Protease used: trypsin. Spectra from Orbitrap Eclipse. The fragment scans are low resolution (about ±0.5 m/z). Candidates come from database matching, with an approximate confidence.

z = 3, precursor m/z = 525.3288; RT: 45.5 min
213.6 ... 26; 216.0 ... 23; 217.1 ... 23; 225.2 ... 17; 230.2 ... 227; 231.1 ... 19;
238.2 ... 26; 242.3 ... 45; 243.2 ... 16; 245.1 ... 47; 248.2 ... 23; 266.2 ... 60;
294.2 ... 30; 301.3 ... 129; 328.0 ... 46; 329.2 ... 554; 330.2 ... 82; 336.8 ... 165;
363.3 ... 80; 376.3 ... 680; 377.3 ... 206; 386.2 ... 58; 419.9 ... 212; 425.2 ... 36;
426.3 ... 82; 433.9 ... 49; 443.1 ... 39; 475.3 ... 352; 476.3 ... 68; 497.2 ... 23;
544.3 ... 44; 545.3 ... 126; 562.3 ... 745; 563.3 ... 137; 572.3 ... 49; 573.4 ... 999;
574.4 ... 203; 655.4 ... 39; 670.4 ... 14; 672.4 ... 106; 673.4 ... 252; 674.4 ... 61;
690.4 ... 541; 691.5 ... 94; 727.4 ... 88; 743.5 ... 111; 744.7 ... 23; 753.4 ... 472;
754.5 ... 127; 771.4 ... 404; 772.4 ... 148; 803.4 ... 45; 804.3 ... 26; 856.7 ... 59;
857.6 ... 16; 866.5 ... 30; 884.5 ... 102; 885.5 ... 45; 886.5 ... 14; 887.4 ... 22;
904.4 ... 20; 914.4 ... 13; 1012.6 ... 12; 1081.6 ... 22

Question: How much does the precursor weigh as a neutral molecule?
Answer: 1572.965 Da, the result of (m/z minus 1.00728) times 3.

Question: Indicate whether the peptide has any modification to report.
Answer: Yes, modified as follows: a TMT 6/10/11-plex tag on the N-terminus and a TMT 6/10/11-plex tag on K10.

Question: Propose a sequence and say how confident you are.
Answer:
1. (+229.16)-VPFPTIQSVK(+229.16), near certain

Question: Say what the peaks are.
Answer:
y1: 376.3
y2: 475.3
y2^2+: 238.2
y3: 562.3
y4: 690.4
y5: 803.4
b1: 329.2
b2: 426.3
b3: 573.4
b4: 670.4
b5: 771.4
b5^2+: 386.2
b6: 884.5
b7: 1012.6
y3-H2O: 544.3
y4-H2O: 672.4
y4-NH3: 673.4
b5-H2O: 753.4
b6-H2O: 866.5
b6-H2O^2+: 433.9
b8-H2O: 1081.6
a1: 301.3
a5: 743.5
a3 or y3-NH3: 545.3
y1 13C: 377.3
y2 13C: 476.3
y3 13C: 563.3
b3 13C: 574.4
y4-NH3 13C: 674.4
y4 13C: 691.5
b5-H2O 13C: 754.5
b5 13C: 772.4
y5 13C: 804.3
b6 13C: 885.5

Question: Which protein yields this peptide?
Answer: Carboxypeptidase A1 (Cpa1, Q7TPZ8), residues 67 to 76.

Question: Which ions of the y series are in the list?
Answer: y1, y2, y3, y4 and y5.